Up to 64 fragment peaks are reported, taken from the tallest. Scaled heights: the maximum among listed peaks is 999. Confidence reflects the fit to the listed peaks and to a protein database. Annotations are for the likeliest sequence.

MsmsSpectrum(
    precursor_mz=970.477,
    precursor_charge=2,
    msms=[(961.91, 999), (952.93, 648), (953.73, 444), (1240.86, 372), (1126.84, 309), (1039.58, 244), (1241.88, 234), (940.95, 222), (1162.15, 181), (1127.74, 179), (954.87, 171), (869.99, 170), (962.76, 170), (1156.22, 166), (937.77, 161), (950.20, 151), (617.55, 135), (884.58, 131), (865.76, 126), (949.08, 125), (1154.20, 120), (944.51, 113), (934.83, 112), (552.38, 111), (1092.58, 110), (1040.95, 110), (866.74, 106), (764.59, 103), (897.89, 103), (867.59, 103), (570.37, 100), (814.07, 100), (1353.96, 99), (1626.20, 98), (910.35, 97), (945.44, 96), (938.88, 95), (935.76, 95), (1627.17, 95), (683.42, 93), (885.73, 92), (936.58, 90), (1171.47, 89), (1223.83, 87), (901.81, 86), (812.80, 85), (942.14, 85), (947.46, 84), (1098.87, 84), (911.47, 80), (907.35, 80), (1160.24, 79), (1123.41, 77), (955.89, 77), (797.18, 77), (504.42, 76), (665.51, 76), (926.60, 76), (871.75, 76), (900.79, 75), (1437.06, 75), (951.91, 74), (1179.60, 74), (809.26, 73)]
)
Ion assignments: y4 = 504.42; y5 +I = 617.55; y6 +F = 764.59; y7 +T = 865.76; y8 +S = 952.93; y9 +S = 1039.58; y10 +S = 1126.84; y11 +N = 1240.86; y12 +L = 1353.96; y15 +GNT = 1626.20; b8 = 901.81; y11-NH3 = 1223.83; b5-NH3 = 570.37; b6-NH3 = 683.42; b8-NH3 = 884.58; precursor-H2O(2+) = 961.91; b8-NH3 13C = 885.73; y10 13C = 1127.74; y11 13C = 1241.88; y15 13C = 1627.17
Putative IDs:
* QWGNTLNSSSTFIDTLR | 99%
PTMs: none
Formula: C84H130N24O29
Calculated monoisotopic mass: 1938.9436 Da
Intensity explained: 46%
Precursor neutral mass: 1938.939 Da
Stretches of unproven order: Q1-W2, G3-T5, D14-R17

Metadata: In terms of species, the sample is from Selaginella moellendorffii. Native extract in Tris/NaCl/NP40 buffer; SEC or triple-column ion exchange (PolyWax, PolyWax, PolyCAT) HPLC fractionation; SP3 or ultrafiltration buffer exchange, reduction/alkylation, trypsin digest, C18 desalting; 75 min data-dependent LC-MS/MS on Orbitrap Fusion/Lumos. Enzyme used for proteolysis: trypsin. The mass spectrometer was Orbitrap Fusion Lumos. Fragment masses are of low resolution, good to about 0.5 m/z.